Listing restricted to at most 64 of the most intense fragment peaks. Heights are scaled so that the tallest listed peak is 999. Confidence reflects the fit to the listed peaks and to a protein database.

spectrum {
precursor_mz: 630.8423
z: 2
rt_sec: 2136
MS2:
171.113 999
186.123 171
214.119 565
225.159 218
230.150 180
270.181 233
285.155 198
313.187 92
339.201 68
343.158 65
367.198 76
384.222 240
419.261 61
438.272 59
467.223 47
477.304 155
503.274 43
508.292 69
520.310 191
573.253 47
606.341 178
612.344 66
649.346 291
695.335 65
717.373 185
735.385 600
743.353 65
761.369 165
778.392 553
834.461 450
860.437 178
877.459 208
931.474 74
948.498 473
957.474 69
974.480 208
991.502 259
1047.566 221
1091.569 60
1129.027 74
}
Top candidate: [+43.0058]-VAVNVEETKTK - low; VAVNVEETK[+43.0058]TK - low
Precursor neutral mass: 1259.670 Da
Interpreted peaks, taking the likeliest candidate: int(AV) at 171.113 | y6 at 735.385 | b2 at 214.119 | y8 at 948.498 | y7 at 834.461 | int(AVNV) at 384.222 | y9 at 1047.566 | int(AVN) at 285.155 | y6-H2O at 717.373 | y2-H2O at 230.150 | y5 at 606.341 | a2 at 186.123 | y4 at 477.304 | b3 at 313.187 | y8-NH3 at 931.474 | b5-H2O at 508.292

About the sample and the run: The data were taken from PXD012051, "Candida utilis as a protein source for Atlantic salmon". Organism(s): Salmo salar. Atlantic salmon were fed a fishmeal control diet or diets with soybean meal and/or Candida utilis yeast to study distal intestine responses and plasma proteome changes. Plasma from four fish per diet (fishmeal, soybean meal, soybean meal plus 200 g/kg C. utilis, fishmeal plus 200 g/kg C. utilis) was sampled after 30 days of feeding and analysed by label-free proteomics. Recorded for this sample: material: blood plasma. enzyme=trypsin. The experiment used Q Exactive as its mass spectrometer.